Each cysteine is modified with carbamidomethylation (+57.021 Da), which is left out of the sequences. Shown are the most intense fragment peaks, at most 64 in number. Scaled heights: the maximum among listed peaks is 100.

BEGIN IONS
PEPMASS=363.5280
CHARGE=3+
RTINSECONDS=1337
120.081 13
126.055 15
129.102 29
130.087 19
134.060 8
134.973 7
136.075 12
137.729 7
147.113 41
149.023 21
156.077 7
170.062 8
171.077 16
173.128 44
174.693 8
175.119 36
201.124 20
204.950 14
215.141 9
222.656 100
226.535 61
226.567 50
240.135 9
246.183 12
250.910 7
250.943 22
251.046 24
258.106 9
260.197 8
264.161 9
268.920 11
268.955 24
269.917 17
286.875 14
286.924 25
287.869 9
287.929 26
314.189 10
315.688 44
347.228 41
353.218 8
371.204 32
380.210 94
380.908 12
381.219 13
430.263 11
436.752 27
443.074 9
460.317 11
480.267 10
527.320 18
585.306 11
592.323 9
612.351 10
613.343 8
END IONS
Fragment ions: 175.119: y(1)+ +R, 222.656: y(3)++ +IR, 315.688: y(5)++ +AD, 380.210: y(6)++ +E, 436.752: y(7)++ +I, 480.267: y(8)++ +S, 613.343: y(5)-NH3+, 371.204: y(6)-H2O++
Proposed sequence: ESIEADIRR, 0.99
Elemental formula: C44H77N15O17
Theoretical neutral mass: 1087.5622 Da
Precursor mass error: -0.0 ppm
Share of listed intensity explained: 31%
Cleavages seen: 6 of 8
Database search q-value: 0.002
Neutral mass: 1087.562 Da

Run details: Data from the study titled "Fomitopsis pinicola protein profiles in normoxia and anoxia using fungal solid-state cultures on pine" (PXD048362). The sample derives from Fomitopsis pinicola. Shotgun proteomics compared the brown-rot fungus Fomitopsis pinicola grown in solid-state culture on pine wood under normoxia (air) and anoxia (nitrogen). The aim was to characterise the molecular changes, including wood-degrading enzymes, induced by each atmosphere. Digest: trypsin. Recorded on Orbitrap Exploris 480.